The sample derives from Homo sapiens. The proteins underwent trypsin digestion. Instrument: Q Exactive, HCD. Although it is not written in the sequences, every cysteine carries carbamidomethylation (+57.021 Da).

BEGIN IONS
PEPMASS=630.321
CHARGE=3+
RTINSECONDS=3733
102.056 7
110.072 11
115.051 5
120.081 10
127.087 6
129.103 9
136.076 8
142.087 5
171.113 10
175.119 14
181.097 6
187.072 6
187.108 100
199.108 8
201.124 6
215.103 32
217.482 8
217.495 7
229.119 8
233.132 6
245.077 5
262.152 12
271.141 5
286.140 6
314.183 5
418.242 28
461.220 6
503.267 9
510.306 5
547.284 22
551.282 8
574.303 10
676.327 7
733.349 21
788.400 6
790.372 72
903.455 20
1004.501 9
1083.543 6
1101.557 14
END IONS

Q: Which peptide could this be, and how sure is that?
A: DVAK(gg)M(ox)LPTLGGEEGVSR
Estimated probability: 0.99

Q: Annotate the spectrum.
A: immonium E at 102.056 | GG internal at 115.051 | VA internal at 171.113 | y1 at 175.119 | PT-H2O internal at 181.097 | GE internal at 187.072 | a2 at 187.108 | PT internal at 199.108 | b2 at 215.103 | y2 at 262.152 | b3 at 286.140 | AK(gg) internal at 314.183 | y4 at 418.242 | AK(gg)M(ox) internal at 461.220 | K(gg)M(ox)L internal at 503.267 | y5 at 547.284 | y11^2 at 551.282 | AK(gg)M(ox)L internal at 574.303 | y6 at 676.327 | y7 at 733.349 | b6 at 788.400 | y8 at 790.372 | y9 at 903.455 | y10 at 1004.501 | y11-H2O at 1083.543 | y11 at 1101.557

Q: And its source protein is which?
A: General transcription factor 3C polypeptide 5 (GTF3C5, Q9Y5Q8), residues 35 to 51.

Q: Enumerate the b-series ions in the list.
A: b2, b3 and b6.

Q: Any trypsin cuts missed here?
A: The peptide contains none.

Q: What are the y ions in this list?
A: y1, y2, y4, y5, y6, y7, y8, y9, y10 and y11.